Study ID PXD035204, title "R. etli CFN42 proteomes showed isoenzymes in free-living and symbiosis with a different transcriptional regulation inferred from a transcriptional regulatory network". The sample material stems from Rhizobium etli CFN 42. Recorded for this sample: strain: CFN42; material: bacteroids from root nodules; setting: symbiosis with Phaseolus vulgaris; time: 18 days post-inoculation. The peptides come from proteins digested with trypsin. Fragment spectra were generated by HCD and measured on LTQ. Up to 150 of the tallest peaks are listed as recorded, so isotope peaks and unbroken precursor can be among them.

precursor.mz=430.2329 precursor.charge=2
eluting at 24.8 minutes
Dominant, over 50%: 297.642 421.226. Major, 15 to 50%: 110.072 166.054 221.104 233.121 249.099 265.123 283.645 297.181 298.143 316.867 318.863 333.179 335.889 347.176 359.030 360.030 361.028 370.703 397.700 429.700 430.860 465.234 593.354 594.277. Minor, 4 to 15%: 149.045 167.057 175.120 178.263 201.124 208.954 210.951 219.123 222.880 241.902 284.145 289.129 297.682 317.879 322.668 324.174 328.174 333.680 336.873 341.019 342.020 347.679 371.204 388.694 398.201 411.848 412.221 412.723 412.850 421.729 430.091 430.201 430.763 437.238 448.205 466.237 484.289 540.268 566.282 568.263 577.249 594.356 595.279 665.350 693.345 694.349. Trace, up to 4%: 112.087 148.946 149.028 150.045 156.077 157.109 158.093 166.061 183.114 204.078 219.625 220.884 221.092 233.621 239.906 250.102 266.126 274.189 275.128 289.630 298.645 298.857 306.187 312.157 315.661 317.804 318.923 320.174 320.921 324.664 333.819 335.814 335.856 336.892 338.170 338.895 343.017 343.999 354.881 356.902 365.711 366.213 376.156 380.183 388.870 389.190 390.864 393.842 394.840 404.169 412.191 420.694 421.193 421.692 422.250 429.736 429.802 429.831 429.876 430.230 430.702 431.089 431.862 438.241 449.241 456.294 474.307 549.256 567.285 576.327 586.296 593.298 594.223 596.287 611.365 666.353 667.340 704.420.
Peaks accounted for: 175.12 y1+, 274.19 y2+, 474.31 y4+, 611.37 y5+, 306.19 y5++, 249.10 b2+, 157.11 y1-H2O+, 158.09 y1-NH3+, 456.29 y4-H2O+, 593.35 y5-H2O+, 297.18 y5-H2O++, 365.71 y6-H2O++, 568.26 b5-H2O+, 667.34 b6-H2O+, 221.10 a2+, 421.23 p-H2O++, 430.23 p++, 110.07 imm. H, 112.09 imm. R-NH3, 250.10 b2+ isotope, 297.68 y5-H2O++ isotope, 366.21 y6-H2O++ isotope, 421.73 p-H2O++ isotope, 594.36 y5-H2O+ isotope
Sequence: (pyro)-QHHTVVR, probability 80%
Measured neutral mass: 858.451 Da